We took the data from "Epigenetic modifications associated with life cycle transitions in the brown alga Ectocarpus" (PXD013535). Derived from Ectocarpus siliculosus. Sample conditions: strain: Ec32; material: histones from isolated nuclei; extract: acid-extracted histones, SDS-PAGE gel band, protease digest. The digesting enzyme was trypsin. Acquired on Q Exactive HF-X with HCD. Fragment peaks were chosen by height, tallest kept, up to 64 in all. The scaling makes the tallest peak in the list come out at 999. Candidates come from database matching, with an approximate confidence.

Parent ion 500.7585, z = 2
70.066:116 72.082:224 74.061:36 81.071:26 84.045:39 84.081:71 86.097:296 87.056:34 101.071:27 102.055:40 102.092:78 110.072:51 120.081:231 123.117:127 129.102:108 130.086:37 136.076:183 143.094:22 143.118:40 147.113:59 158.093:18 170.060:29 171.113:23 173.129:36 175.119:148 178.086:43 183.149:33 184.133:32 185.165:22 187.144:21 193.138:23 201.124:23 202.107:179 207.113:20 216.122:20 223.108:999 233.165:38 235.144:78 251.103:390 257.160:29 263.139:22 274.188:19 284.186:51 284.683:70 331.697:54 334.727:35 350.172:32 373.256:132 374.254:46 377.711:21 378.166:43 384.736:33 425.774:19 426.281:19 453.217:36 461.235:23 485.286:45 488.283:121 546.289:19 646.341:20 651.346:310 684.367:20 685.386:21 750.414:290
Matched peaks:
175.119	y1
274.188	y2
373.256	y3
488.283	y4
651.346	y5
750.414	y6
251.103	b2
350.172	b3
158.093	y1-NH3
257.160	y2-NH3
223.108	a2
235.144	int(YV-CO)
263.139	int(YV)
378.166	int(VYD)
72.082	Imm-V
136.076	Imm-Y
Best match: SYVYDVVR
Posterior probability: 0.99
Modifications: none
Calculated mass: 999.5025 Da
Error: -0.1 ppm
Share of listed intensity explained: 55%
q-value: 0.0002
Taxon: Ectocarpus siliculosus
Stretches of unproven order: S1-Y2